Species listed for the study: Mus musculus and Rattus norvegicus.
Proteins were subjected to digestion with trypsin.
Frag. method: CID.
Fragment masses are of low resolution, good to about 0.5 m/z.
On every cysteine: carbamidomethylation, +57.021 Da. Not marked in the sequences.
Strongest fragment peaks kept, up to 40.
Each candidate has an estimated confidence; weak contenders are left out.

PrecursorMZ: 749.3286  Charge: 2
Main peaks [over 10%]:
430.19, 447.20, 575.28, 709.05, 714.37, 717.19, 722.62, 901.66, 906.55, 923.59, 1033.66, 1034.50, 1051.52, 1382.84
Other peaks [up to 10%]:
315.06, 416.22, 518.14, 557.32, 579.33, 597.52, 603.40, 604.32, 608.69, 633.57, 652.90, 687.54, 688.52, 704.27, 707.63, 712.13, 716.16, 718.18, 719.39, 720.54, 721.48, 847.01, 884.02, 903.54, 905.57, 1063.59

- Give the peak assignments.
  - 447.20: y4
- 575.28: y5 +Q
- 903.54: y8 +NTL
- 1063.59: y9 +C
- 923.59: b8
- 1051.52: b9 +Q
- 430.19: y4-17
- 557.32: y5-18
- 905.57: b8-18
- 906.55: b8-17
- 1033.66: b9-18
- 1034.50: b9-17

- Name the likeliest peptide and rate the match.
  1. SSFICNTLQPGCN	very high

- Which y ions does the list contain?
  y4, y5, y8 and y9.

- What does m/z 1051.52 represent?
  At m/z 1051.52: b9, corresponding to the first 9 residues (SSFICNTLQ), charge 1+.

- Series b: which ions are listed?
  b8 and b9.

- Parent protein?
  Gap junction beta-1 protein (Gjb1, P28230, Mus musculus), residues 49 to 61.